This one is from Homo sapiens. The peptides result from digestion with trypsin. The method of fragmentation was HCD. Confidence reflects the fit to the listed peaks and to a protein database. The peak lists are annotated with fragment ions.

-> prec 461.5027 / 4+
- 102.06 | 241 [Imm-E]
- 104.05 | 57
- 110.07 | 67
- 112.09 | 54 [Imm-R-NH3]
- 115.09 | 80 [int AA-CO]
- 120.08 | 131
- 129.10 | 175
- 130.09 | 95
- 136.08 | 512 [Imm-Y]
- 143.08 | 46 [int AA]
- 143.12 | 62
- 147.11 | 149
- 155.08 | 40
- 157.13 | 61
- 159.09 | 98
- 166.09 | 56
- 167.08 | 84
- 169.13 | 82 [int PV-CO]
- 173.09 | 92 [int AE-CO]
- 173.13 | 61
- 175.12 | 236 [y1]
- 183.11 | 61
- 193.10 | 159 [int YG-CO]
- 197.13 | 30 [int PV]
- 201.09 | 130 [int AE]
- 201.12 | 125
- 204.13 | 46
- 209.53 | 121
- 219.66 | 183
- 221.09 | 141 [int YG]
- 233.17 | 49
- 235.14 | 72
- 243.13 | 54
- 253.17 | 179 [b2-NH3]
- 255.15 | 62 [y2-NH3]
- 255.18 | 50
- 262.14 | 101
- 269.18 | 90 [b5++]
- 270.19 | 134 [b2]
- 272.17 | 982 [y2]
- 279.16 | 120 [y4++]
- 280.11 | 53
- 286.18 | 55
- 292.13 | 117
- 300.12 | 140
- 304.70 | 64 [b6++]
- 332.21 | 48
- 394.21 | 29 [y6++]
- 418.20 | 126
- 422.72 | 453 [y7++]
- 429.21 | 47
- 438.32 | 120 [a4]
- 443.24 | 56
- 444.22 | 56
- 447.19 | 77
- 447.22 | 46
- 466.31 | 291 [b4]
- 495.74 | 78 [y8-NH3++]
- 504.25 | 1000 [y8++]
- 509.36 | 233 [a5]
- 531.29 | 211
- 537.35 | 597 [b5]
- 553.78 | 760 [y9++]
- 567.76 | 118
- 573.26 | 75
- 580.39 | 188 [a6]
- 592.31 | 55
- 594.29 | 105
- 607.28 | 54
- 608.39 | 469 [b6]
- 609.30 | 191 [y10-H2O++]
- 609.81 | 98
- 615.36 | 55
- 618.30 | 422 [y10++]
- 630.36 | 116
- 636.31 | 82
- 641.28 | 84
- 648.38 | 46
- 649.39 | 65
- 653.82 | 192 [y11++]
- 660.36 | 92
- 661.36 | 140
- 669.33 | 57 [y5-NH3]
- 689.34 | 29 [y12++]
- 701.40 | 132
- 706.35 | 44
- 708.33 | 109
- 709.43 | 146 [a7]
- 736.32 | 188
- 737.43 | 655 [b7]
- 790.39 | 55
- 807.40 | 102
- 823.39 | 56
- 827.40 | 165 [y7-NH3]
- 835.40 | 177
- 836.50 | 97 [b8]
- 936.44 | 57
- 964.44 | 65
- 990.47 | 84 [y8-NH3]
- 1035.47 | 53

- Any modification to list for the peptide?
  Yes. Reportable: deamidation on Q14.

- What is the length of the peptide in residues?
  The peptide is 16 residues long.

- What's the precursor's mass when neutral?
  Neutral mass = 4 × (m/z − 1.00728) = 1841.982 Da.

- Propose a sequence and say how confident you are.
  LRPVAAEVYGTERQ[+0.9840]PR (0.99)

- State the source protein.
  Lactotransferrin (LTF, P02788), residues 93 to 108.

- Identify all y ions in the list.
  y1, y2, y4, y6, y7, y8, y9, y10, y11 and y12.